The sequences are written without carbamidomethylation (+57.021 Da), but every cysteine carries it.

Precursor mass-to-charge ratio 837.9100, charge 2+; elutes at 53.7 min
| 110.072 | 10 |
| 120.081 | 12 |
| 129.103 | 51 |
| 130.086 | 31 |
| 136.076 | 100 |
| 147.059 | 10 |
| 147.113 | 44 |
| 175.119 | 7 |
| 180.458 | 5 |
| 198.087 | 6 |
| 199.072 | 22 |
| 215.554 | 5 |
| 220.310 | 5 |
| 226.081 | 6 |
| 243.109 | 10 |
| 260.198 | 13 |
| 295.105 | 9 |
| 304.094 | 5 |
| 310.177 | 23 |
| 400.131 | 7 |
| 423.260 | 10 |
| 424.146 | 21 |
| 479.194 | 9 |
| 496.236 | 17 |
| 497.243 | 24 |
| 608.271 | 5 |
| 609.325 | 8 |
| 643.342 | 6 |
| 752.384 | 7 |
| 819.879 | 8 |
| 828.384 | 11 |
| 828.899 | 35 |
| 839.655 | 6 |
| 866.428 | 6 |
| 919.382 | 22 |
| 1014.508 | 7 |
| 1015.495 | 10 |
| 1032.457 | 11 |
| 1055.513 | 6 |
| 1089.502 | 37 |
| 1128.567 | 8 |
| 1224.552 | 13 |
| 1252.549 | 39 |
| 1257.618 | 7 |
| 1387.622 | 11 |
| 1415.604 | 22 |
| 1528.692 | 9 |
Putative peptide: (+42.01)-ESGDRNFAIGYYLK
Conf.: moderate, 75%
Other possibilities: -
Measured neutral mass: 1673.805 Da
What each peak is:
- 147.11: y1 +K
- 260.20: y2 +L
- 423.26: y3 +Y
- 643.34: y5 +GY
- 752.38: y13++
- 919.38: b8
- 1032.46: b9 +I
- 1089.50: b10 +G
- 1252.55: b11 +Y
- 1415.60: b12 +Y
- 1528.69: b13 +L
- 129.10: y1-H2O
- 130.09: y1-NH3
- 1224.55: a11
- 1387.62: a12
- 828.90: parent-H2O++
- 120.08: immonium F
- 136.08: immonium Y

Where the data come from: The sample under study is from Homo sapiens. Experimental condition: run type: fraction series; material: kidney cortex biopsy, pooled; fraction: gel slice 11. Proteins were proteolysed with trypsin. Acquired on Q Exactive HF.